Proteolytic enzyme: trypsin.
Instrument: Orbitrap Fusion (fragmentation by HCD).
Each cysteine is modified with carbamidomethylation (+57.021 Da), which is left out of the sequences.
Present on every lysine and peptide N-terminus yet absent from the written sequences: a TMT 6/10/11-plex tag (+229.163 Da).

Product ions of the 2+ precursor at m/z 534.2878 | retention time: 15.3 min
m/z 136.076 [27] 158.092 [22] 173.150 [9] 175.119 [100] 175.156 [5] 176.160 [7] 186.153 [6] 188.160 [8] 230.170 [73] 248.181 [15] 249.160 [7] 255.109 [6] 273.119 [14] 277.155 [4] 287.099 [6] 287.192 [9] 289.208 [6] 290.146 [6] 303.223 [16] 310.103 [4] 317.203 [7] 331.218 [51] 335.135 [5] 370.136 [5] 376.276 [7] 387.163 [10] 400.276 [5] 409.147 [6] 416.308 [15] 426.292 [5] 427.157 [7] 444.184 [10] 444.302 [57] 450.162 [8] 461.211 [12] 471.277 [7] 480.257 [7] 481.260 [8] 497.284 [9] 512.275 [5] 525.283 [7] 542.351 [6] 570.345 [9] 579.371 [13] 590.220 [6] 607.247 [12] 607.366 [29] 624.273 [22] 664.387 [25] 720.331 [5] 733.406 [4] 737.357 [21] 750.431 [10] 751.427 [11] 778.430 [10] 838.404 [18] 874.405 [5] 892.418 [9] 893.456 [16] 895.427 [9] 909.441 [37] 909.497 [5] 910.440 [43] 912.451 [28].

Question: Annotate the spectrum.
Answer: y1 175.119, y2 290.146, y4 461.211, y5 624.273, y6 737.357, b1 331.218, b2 444.302, b3 607.366, b4 664.387, b5 778.430, b6 893.456, y1-NH3 158.092, y2-NH3 273.119, y3-NH3 387.163, y4-NH3 444.184, y5-NH3 607.247, y6-NH3 720.331, b2-H2O 426.292, a1 303.223, a2 416.308, a3 579.371, a5 750.431, precursor-H2O^2 525.283, LY-CO internal 249.160, LY internal 277.155, GND internal 287.099, YGN internal 335.135, YGND internal 450.162, Imm-Y 136.076, cleaved tag 230.170

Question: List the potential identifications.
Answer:
1) TLYGNDR | 99%

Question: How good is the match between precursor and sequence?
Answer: We calculate m/z 534.2878, so the error is 0.0 ppm.

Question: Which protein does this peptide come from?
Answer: Glutamate receptor ionotropic, kainate 3 (Grik3, P42264), residues 455 to 461.